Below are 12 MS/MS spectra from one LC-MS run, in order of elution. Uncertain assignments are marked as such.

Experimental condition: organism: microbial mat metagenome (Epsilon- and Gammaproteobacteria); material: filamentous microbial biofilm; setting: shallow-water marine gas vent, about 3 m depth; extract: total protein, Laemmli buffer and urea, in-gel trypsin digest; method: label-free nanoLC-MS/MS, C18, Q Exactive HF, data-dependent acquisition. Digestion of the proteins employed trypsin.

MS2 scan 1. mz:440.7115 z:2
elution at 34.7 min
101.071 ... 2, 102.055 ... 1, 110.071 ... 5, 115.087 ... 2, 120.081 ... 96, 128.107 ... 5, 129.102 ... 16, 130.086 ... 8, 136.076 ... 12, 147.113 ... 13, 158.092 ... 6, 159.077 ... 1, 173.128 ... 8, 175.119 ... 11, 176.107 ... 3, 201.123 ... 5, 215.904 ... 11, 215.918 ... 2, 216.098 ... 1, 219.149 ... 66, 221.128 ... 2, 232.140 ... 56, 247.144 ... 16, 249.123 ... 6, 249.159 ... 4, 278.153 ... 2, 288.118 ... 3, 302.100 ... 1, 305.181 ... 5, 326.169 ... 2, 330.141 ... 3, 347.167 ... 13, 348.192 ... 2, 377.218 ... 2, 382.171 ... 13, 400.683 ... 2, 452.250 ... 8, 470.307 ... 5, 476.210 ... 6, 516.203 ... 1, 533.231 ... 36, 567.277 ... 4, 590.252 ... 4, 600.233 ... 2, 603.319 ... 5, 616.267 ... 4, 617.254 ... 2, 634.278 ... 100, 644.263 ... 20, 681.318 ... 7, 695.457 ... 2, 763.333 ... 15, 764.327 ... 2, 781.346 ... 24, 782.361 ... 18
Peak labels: [(175.119, "y1"), (232.140, "y2"), (347.167, "y3"), (476.210, "y4"), (533.231, "y5"), (634.278, "y6"), (781.346, "y7"), (247.144, "b2"), (348.192, "b3"), (158.092, "y1-NH3"), (330.141, "y3-NH3"), (516.203, "y5-NH3"), (616.267, "y6-H2O"), (617.254, "y6-NH3"), (763.333, "y7-H2O"), (764.327, "y7-NH3"), (382.171, "y7-H2O²⁺"), (219.149, "a2"), (159.077, "internal TG"), (221.128, "internal FT-CO"), (249.123, "internal FT"), (288.118, "internal TGE"), (302.100, "internal GED"), (102.055, "E immonium"), (120.081, "F immonium")]
Peptide matches:
  VFTGEDGR | 99%

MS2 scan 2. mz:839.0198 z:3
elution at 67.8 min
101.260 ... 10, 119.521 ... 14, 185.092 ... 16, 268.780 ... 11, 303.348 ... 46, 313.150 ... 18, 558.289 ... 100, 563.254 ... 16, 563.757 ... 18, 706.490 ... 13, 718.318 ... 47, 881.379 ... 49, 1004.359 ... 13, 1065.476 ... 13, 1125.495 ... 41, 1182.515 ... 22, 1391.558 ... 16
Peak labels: [(558.289, "y5"), (718.318, "y6"), (881.379, "y7"), (1125.495, "y9"), (563.254, "y9²⁺"), (1182.515, "y10"), (563.757, "y9²⁺+i")]
Peptide matches:
  GSTTSGC[Carbamidomethyl]GHASAQMGPFYC[Carbamidomethyl]PADQK | 60%

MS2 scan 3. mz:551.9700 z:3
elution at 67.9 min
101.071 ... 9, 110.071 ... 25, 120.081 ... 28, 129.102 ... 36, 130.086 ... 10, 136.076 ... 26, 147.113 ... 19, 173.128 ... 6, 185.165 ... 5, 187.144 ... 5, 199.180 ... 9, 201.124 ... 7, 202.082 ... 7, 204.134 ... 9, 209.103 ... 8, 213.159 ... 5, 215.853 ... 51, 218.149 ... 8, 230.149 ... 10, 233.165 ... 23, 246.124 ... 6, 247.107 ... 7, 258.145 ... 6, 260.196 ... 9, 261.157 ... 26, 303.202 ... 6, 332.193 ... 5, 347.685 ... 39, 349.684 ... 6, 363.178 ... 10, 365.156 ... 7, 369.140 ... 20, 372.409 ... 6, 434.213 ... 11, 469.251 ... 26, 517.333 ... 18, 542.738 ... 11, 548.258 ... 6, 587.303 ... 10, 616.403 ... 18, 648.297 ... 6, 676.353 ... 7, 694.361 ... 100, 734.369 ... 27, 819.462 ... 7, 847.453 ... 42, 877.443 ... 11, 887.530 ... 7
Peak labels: [(147.113, "y1"), (332.193, "y3"), (469.251, "y4"), (694.361, "y6"), (347.685, "y6²⁺"), (261.157, "b2"), (734.369, "b6"), (847.453, "b7"), (129.102, "y1-H2O"), (130.086, "y1-NH3"), (233.165, "a2"), (819.462, "a7"), (209.103, "internal HA"), (230.149, "internal TK"), (258.145, "internal KE"), (363.178, "internal PQH"), (434.213, "internal PQHA"), (548.258, "internal PQHAN"), (101.071, "Q immonium"), (110.071, "H immonium"), (120.081, "F immonium")]
Peptide matches:
  LFTKEDIIPQHANK | 98%

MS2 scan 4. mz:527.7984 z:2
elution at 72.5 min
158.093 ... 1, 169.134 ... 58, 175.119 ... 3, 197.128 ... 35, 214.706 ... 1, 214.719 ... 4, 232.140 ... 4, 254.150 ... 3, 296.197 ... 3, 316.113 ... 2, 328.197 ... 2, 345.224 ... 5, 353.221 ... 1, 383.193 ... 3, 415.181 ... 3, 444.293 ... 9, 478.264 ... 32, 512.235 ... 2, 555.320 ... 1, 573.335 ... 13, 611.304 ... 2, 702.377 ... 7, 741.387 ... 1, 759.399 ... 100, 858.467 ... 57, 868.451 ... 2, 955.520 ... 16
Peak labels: [(175.119, "y1"), (232.140, "y2"), (345.224, "y3"), (444.293, "y4"), (573.335, "y5"), (702.377, "y6"), (759.399, "y7"), (858.467, "y8"), (955.520, "y9"), (478.264, "y9²⁺"), (197.128, "b2"), (296.197, "b3"), (353.221, "b4"), (611.304, "b6"), (158.093, "y1-NH3"), (328.197, "y3-NH3"), (555.320, "y5-H2O"), (741.387, "y7-H2O"), (169.134, "a2"), (254.150, "internal PVG"), (316.113, "internal GEE"), (383.193, "internal PVGE"), (415.181, "internal VGEE"), (512.235, "internal PVGEE")]
Peptide matches:
  VPVGEEVLGR | 99%

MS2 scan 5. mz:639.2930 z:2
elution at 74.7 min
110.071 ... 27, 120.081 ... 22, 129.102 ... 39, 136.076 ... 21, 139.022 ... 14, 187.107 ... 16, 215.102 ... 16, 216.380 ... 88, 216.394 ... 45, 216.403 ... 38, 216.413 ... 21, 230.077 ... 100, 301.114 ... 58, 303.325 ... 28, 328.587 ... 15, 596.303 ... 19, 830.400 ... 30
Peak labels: [(596.303, "y5"), (830.400, "y7"), (230.077, "b2"), (301.114, "b3"), (129.102, "y1-H2O"), (120.081, "F immonium"), (136.076, "Y immonium")]
Peptide matches:
  DNAFYAYTNAK | 90%

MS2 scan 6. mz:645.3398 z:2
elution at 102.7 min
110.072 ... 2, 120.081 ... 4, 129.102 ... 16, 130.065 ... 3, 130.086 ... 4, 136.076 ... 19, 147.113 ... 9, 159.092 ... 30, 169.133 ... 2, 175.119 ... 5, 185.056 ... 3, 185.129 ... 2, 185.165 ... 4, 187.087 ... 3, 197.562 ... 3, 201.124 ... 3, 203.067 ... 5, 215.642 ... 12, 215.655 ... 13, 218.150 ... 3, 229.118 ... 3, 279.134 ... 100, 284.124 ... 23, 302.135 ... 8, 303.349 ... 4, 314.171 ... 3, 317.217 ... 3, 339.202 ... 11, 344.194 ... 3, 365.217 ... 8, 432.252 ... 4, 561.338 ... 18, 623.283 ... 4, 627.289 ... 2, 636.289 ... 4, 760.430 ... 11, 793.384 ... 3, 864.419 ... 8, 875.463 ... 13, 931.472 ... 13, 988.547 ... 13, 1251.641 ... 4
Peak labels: [(147.113, "y1"), (218.150, "y2"), (365.217, "y3"), (561.338, "y5"), (760.430, "y7"), (875.463, "y8"), (988.547, "y9"), (203.067, "b2"), (302.135, "b3"), (129.102, "y1-H2O"), (130.086, "y1-NH3"), (201.124, "y2-NH3"), (185.056, "b2-H2O"), (284.124, "b3-H2O"), (344.194, "internal PVF"), (120.081, "F immonium")]
Peptide matches:
  DSVLDAQPVFAK | 99%

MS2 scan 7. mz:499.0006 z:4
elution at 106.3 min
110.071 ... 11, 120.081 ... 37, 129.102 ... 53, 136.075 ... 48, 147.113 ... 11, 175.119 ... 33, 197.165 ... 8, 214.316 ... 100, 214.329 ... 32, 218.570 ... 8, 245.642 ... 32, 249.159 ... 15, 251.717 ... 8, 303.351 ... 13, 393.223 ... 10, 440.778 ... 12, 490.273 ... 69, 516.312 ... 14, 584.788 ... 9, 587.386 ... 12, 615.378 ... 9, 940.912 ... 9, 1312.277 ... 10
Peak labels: [(175.119, "y1"), (393.223, "y3"), (490.273, "y4"), (245.642, "y4²⁺"), (584.788, "b10²⁺"), (110.071, "H immonium"), (120.081, "F immonium"), (136.075, "Y immonium")]
Peptide matches:
  KLPYGEHEVDFSTPFAR | 90%

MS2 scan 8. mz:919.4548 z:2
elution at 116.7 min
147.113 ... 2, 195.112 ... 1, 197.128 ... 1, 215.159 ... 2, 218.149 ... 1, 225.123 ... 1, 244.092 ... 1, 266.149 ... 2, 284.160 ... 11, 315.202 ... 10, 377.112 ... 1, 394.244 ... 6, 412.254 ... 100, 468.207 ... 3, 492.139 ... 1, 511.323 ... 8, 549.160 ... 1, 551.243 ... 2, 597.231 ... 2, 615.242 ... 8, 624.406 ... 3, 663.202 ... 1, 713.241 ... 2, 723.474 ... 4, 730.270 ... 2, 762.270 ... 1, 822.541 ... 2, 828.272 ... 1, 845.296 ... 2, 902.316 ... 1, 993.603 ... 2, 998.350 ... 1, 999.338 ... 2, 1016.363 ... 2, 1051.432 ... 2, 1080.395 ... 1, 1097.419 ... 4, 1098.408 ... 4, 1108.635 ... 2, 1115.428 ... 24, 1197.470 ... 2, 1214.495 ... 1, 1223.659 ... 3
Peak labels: [(147.113, "y1"), (218.149, "y2"), (315.202, "y3"), (412.254, "y4"), (511.323, "y5"), (624.406, "y6"), (723.474, "y7"), (225.123, "b2"), (1115.428, "b10"), (1214.495, "b11"), (394.244, "y4-H2O"), (1051.432, "b10-CH4SO"), (1097.419, "b10-H2O"), (1098.408, "b10-NH3"), (1197.470, "b11-NH3"), (197.128, "a2"), (195.112, "internal PP"), (266.149, "internal PPA"), (377.112, "internal DNM[Oxidation]"), (492.139, "internal DNM[Oxidation]D")]
Peptide matches:
  [Gln->pyro-Glu]-QLDNM[Oxidation]DDGNIVIVPPAK | 40%
  [Gln->pyro-Glu]-QLDNM[Oxidation]DDGNVIIVPPAK | 35%
These differ by one swap of neighbours.

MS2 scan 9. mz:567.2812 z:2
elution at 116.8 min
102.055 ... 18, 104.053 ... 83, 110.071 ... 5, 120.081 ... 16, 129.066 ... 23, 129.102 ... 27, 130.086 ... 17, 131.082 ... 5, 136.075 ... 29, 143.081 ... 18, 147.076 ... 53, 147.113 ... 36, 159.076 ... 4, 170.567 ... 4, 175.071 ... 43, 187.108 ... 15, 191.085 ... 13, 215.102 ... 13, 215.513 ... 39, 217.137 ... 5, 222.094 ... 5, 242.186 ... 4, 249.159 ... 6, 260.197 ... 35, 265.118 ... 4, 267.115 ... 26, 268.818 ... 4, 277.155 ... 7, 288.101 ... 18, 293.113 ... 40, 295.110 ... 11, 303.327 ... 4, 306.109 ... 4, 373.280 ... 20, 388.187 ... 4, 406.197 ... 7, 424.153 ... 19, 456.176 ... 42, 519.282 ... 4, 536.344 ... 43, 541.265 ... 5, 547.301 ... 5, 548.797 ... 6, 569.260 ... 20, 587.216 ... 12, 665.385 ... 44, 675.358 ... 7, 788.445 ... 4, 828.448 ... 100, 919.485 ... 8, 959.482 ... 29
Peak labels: [(147.113, "y1"), (260.197, "y2"), (373.280, "y3"), (536.344, "y4"), (665.385, "y5"), (828.448, "y6"), (959.482, "y7"), (175.071, "b2"), (306.109, "b3"), (129.102, "y1-H2O"), (130.086, "y1-NH3"), (242.186, "y2-H2O"), (288.101, "b3-H2O"), (147.076, "a2"), (249.159, "internal YL-CO"), (265.118, "internal YE-CO"), (267.115, "internal MY-CO"), (277.155, "internal YL"), (293.113, "internal YE"), (295.110, "internal MY"), (388.187, "internal EYL-H2O"), (406.197, "internal EYL"), (424.153, "internal MYE"), (456.176, "internal YEY"), (519.282, "internal EYLL"), (569.260, "internal YEYL"), (587.216, "internal MYEY"), (102.055, "E immonium"), (104.053, "M immonium"), (136.075, "Y immonium")]
Peptide matches:
  SSMYEYLLK | 99%

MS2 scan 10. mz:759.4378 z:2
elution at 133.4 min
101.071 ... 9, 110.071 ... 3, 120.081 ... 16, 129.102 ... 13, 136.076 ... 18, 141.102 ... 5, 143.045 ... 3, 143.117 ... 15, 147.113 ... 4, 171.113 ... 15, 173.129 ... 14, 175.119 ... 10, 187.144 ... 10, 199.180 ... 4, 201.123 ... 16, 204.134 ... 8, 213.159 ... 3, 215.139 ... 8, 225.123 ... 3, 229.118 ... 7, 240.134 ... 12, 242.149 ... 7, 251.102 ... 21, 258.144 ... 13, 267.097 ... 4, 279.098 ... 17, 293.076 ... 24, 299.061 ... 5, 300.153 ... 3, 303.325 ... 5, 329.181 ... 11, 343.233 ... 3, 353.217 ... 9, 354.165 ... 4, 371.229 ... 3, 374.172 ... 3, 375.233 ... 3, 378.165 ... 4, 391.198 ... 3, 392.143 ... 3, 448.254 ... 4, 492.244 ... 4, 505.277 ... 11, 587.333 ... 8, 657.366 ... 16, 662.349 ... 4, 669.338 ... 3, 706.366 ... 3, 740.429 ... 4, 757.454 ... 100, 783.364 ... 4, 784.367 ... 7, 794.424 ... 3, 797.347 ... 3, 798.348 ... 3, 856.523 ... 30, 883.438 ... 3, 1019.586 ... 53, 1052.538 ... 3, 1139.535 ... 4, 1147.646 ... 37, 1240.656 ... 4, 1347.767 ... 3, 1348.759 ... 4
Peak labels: [(175.119, "y1"), (375.233, "y3"), (757.454, "y7"), (856.523, "y8"), (1019.586, "y9"), (1147.646, "y10"), (1347.767, "y12"), (171.113, "b2"), (258.144, "b3"), (371.229, "b4"), (662.349, "b6"), (740.429, "y7-NH3"), (240.134, "b3-H2O"), (353.217, "b4-H2O"), (143.117, "a2"), (343.233, "a4"), (173.129, "internal SL-CO"), (201.123, "internal SL"), (242.149, "internal LQ"), (329.181, "internal SLQ"), (391.198, "internal QYV"), (492.244, "internal SLQY"), (101.071, "Q immonium"), (136.076, "Y immonium"), (1348.759, "y12+i")]
Peptide matches:
  AVSLQYVPTAILSR | 99%

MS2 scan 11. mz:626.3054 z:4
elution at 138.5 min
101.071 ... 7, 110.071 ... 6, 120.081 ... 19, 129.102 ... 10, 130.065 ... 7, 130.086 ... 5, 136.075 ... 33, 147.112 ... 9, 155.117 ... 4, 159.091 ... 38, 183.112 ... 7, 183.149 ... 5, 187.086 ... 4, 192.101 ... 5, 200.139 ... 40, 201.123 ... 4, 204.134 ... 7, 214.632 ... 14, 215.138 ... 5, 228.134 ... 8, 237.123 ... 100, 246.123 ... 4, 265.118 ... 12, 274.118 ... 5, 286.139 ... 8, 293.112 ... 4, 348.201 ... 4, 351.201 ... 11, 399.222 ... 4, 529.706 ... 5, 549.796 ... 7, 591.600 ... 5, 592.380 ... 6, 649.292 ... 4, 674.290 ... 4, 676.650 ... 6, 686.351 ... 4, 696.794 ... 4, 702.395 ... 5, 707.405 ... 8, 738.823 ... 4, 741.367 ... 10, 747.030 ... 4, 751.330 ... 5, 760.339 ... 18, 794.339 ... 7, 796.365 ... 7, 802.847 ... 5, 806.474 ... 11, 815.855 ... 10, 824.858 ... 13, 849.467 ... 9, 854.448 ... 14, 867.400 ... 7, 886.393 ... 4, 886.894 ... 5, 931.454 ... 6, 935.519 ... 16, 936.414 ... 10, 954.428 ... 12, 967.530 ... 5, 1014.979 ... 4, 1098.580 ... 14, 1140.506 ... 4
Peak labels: [(147.112, "y1"), (204.134, "y2"), (351.201, "y3"), (592.380, "y5"), (707.405, "y6"), (806.474, "y7"), (935.519, "y8"), (1098.580, "y9"), (549.796, "y9²⁺"), (686.351, "y11²⁺"), (676.650, "y17³⁺"), (265.118, "b2"), (129.102, "y1-H2O"), (130.086, "y1-NH3"), (237.123, "a2"), (246.123, "internal SW-CO"), (274.118, "internal SW"), (293.112, "internal YE"), (348.201, "internal PLH"), (649.292, "internal PLHGDE"), (110.071, "H immonium"), (120.081, "F immonium"), (136.075, "Y immonium"), (159.091, "W immonium")]
Peptide matches:
  TYPLHGDEFASWYEVDKIFGK | 99%

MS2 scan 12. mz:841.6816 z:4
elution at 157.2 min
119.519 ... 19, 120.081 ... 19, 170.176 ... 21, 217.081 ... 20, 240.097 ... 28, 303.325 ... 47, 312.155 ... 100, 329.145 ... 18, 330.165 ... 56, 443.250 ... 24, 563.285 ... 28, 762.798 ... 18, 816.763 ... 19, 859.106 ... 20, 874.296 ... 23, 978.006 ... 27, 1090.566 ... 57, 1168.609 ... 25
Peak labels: [(563.285, "y5"), (1090.566, "y19²⁺"), (1168.609, "y21²⁺"), (217.081, "b2"), (330.165, "b3"), (443.250, "b4"), (312.155, "b3-H2O"), (329.145, "internal EQA"), (120.081, "F immonium")]
Peptide matches:
  DTLIEQAEQGVDYFTIHAGLLLHHVPM[Oxidation]TAK | 60%